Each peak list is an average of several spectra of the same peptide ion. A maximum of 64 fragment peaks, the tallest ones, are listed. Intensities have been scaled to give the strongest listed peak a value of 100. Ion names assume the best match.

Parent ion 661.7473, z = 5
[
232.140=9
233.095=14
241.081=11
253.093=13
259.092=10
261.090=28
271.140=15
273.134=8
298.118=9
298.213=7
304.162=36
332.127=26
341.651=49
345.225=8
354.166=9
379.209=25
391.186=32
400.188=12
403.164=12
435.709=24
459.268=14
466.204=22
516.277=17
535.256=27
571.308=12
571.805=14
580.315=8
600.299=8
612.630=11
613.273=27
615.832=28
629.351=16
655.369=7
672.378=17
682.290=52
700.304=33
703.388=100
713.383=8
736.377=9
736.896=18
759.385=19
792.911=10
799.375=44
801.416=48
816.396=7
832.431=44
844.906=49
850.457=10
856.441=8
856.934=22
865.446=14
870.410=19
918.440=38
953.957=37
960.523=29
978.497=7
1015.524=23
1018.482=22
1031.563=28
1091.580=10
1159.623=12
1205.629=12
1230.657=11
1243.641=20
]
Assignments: y2 = 232.140 | y3 = 345.225 | y4 = 459.268 | y6 = 703.388 | y7 = 832.431 | y8 = 960.523 | y9 = 1031.563 | y10 = 1159.623 | y10^2+ = 580.315 | y11 = 1230.657 | y11^2+ = 615.832 | y12^2+ = 672.378 | y13^2+ = 736.896 | y14^2+ = 801.416 | y15^2+ = 865.446 | b3 = 298.213 | y10-18^2+ = 571.308 | y10-17^2+ = 571.805 | y14-17^2+ = 792.911 | y15-18^2+ = 856.441 | y15-17^2+ = 856.934 | b12-18^2+ = 629.351 | internal AQA = 271.140
Shortlist:
1) ALLTNVHGLNLENWQEELAQAKEPFNLGR: near certain, 99%
Elemental formula: C147H230N42O45
Calculated mass: 3303.7000 Da
Backbone bonds with an ion: 14 of 28
Taxon: Escherichia coli
Residues the ladder does not order: A1-L3, T4-W14, P24-F25, G28-R29

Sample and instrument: The biological material was derived from Escherichia coli. Fragmentation technique: HCD.